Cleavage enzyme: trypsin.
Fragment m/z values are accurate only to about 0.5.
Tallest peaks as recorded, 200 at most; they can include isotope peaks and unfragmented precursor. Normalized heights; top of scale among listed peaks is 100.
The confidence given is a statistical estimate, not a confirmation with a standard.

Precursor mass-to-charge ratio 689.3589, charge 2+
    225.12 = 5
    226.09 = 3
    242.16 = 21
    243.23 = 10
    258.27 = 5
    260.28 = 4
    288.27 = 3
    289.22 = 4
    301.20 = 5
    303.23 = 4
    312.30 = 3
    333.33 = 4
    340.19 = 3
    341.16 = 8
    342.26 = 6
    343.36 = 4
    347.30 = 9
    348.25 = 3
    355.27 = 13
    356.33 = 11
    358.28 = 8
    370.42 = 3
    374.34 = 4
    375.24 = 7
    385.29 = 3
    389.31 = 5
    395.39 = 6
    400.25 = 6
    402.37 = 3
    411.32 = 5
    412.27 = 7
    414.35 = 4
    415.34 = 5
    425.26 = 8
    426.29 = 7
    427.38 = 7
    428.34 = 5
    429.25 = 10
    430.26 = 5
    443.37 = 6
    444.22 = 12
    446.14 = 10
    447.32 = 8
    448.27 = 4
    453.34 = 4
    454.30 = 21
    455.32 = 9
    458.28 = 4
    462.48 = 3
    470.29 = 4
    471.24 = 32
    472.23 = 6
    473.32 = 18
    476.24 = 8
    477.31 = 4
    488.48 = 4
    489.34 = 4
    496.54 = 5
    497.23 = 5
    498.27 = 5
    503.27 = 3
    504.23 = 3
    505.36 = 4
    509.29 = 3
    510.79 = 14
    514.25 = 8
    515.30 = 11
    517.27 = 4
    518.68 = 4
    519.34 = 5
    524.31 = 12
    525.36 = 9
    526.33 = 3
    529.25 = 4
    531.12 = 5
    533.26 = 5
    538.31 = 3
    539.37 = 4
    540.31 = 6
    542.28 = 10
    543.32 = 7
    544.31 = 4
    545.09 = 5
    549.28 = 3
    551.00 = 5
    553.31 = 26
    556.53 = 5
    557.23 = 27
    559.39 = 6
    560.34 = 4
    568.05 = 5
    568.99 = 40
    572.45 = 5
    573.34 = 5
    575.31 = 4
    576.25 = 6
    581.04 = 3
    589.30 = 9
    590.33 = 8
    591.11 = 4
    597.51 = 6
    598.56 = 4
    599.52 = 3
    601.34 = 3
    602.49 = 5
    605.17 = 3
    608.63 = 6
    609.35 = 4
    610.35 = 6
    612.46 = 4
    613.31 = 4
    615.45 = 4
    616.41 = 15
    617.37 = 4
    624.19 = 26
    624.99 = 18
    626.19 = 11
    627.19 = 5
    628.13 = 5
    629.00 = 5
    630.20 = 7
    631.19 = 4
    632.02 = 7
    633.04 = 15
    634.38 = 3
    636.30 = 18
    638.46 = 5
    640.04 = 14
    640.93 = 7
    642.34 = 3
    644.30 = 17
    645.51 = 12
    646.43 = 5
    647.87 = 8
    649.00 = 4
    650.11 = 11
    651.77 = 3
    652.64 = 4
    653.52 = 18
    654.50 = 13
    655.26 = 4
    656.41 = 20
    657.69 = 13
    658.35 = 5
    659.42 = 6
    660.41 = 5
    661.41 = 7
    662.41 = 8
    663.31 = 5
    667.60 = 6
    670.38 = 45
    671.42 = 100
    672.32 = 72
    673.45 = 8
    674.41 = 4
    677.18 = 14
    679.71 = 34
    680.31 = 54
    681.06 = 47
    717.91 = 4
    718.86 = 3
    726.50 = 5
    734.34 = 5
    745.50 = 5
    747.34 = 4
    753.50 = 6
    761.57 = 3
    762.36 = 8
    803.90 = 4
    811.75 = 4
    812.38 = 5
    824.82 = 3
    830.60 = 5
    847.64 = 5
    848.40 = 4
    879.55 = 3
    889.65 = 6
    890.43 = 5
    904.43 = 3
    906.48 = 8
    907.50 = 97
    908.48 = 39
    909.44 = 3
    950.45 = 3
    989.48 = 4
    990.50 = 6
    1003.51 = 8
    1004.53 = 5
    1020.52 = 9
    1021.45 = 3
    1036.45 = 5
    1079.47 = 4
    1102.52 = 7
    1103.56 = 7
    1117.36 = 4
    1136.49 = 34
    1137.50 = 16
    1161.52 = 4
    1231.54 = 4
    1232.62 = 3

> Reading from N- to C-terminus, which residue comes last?
The residue is lysine (K).

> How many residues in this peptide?
A total of 13 residues.

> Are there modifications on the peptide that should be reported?
None to report.

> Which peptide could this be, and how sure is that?
IQGGDPGHQIVEK [almost certain]

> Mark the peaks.
375.24 y3, 616.41 y5, 907.50 y8, 1136.49 y11, 568.99 y11^2, 633.04 y12^2, 242.16 b2, 471.24 b5, 762.36 b8, 1003.51 b10, 1102.52 b11, 1231.54 b12, 225.12 b2-NH3, 454.30 y8^2 or b5-NH3, 680.31 prec-H2O^2, 472.23 b5+i, 617.37 y5+i, 908.48 y8+i, 1137.50 y11+i, 1232.62 b12+i

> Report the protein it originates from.
Stress response protein nhaX (CGI_10007955, K1Q3W7), residues 94 to 106 (shared; other genes: 3).

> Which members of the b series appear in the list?
b2, b5, b8, b10, b11 and b12.

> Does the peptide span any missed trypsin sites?
It has none.

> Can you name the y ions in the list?
y3, y5, y8, y11 and y12.